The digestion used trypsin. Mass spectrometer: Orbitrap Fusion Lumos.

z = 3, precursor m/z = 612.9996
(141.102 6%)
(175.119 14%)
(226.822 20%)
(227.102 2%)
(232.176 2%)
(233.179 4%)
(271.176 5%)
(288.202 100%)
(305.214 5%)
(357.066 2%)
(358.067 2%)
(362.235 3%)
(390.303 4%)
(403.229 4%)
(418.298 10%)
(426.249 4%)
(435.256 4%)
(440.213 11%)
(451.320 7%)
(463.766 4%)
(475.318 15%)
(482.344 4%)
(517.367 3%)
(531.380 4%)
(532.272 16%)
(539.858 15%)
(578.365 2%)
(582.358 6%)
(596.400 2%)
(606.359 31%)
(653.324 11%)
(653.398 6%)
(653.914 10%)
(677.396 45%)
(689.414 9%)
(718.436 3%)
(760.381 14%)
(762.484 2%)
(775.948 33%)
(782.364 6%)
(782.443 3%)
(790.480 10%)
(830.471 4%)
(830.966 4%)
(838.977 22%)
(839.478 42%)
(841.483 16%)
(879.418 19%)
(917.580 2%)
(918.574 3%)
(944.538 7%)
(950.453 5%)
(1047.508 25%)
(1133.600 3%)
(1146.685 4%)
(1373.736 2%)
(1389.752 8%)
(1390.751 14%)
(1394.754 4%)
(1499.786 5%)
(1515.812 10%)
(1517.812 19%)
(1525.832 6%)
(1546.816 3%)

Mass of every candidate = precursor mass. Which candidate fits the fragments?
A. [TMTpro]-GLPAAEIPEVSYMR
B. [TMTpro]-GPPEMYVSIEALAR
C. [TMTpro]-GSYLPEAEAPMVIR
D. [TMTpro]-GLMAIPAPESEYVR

[TMTpro]-GLMAIPAPESEYVR, listed as D. How many b and y ions does each candidate match? 3 for A, 2 for B, 3 for C and 12 for D.

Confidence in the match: very high, 99%
Peak annotations: 175.119 y1 | 305.214 cleaved tag | 362.235 b1 | 440.213 y7++ | 475.318 b2 | 578.365 a3 | 606.359 b3 | 653.324 y5 | 677.396 b4 | 762.484 a5 | 782.364 y6 | 790.480 b5 | 879.418 y7 | 950.453 y8 | 1047.508 y9